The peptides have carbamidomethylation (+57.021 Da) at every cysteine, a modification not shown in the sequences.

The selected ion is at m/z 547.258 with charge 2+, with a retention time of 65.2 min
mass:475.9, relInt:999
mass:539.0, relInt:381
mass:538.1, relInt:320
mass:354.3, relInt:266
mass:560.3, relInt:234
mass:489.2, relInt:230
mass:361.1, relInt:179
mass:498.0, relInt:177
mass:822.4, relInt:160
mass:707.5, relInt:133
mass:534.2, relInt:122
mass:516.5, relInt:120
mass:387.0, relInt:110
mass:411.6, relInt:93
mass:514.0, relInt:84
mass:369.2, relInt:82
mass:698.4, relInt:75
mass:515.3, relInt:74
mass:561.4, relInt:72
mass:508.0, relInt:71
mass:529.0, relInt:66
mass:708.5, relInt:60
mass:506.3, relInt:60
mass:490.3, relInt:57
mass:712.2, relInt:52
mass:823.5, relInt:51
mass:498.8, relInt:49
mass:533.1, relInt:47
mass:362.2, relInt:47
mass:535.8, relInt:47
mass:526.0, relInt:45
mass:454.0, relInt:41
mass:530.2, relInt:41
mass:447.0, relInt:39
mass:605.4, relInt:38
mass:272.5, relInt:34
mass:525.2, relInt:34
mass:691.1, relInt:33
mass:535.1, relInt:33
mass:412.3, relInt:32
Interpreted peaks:
y2 +WR 361.1
y3 +K 489.2
y4 +A 560.3
y5 +F 707.5
y5(2+) 354.3
y6 +D 822.4
y6(2+) 411.6
y8(2+) +GA 475.9
b4 387.0
b5 +F 534.2
b4-H2O 369.2
p-H2O(2+) 538.1
y2 M+1 362.2
y3 M+1 490.3
b5 M+1 535.1
y4 M+1 561.4
y5 M+1 708.5
y6 M+1 823.5
Plausible peptides: {"[+27.9949]-DGADFAKWR": 0.85}
PTMs: formylation on the N-terminus | Formula: C49H68N14O15 | Calculated mass: 1092.4989 Da | Backbone bonds with an ion: 6 of 8 | Neutral mass: 1092.501 Da

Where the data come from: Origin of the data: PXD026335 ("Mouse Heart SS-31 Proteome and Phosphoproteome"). Organism of origin: Mus musculus. Conditions of this sample: material: heart; extract: phosphopeptide enrichment (Fe-IMAC); method: LTQ Orbitrap Velos, CID ion trap MS/MS. The protein sample was treated with trypsin for digestion. The experiment used CID for fragmentation. Fragments were measured at unit resolution, so match them within 0.5 m/z.